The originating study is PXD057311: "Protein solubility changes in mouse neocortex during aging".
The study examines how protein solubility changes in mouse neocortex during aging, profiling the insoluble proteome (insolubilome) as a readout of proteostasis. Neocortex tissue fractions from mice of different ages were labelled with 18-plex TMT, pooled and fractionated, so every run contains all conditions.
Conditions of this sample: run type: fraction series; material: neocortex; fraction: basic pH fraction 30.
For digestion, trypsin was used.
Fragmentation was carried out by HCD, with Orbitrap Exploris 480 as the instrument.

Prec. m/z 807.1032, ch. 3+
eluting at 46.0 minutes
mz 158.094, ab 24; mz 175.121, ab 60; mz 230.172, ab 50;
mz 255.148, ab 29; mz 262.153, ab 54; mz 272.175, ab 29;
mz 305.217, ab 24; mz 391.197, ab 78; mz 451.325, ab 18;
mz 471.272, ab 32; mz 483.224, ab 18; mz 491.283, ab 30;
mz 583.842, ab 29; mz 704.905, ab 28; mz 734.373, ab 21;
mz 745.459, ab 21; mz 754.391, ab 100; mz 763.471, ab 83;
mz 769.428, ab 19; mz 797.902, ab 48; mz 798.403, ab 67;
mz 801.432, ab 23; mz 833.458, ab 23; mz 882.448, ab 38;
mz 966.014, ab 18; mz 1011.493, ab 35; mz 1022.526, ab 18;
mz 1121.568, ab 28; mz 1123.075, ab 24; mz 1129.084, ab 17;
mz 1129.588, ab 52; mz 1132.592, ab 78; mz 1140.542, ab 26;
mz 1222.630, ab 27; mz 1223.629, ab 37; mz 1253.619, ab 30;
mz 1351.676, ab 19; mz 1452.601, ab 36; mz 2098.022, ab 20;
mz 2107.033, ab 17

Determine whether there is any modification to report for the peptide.
Yep: a TMTpro tag on the N-terminus and a TMTpro tag on K5.

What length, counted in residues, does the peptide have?
Residue count: 16.

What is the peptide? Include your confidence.
  (tmtpro)-ADNEK(tmtpro)LEEQPGEQAPR: almost certain, 99%

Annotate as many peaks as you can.
158.094 (y1-NH3); 175.121 (y1); 255.148 (y2-NH3); 272.175 (y2); 305.217 (whole tag); 471.272 (y4); 483.224 (int. PGEQA); 491.283 (b2); 583.842 (b5++); 704.905 (b7++); 734.373 (b4); 754.391 (y7); 769.428 (b8++); 801.432 (parent-NH3+++); 833.458 (b9++); 882.448 (y8); 966.014 (b12-H2O++); 1011.493 (y9); 1022.526 (y15++); 1140.542 (y10); 1253.619 (y11)

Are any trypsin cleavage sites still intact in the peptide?
1 skipped, after K5.